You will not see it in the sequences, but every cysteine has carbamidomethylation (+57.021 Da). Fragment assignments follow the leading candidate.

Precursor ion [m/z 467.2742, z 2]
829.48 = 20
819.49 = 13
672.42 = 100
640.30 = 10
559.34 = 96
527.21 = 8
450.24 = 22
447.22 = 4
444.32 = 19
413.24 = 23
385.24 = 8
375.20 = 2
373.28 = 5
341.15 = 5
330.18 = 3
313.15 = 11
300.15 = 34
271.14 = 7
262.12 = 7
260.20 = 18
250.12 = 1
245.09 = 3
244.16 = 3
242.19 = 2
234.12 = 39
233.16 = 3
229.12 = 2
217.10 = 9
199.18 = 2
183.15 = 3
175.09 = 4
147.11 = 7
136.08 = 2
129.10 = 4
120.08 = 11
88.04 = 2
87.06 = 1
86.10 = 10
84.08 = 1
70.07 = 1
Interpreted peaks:
* 147.11 = y1 +K
* 260.20 = y2 +I
* 373.28 = y3 +I
* 444.32 = y4 +A
* 559.34 = y5 +D
* 672.42 = y6 +I
* 819.49 = y7 +F
* 262.12 = b2 +NF
* 375.20 = b3 +I
* 129.10 = y1-H2O
* 242.19 = y2-H2O
* 245.09 = b2-NH3
* 87.06 = a1
* 234.12 = a2
* 229.12 = int(ID)
* 300.15 = int(IDA)
* 413.24 = int(IDAI)
* 447.22 = int(FIDA)
* 84.08 = imm(K-NH3)
* 86.10 = imm(L/I)
* 88.04 = imm(D)
* 120.08 = imm(F)
Best match: NFIDAIIK
ID confidence: almost certain, 99%
Modified residues: none
Elemental formula: C44H72N10O12
Calculated monoisotopic mass: 932.5331 Da
Error: +0.8 ppm
Share of listed intensity explained: 77%
Cleavages seen: 7 of 7
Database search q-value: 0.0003
Residues the ladder does not order: none

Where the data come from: Protease for the digest: trypsin. The mass spectrometer was Q Exactive.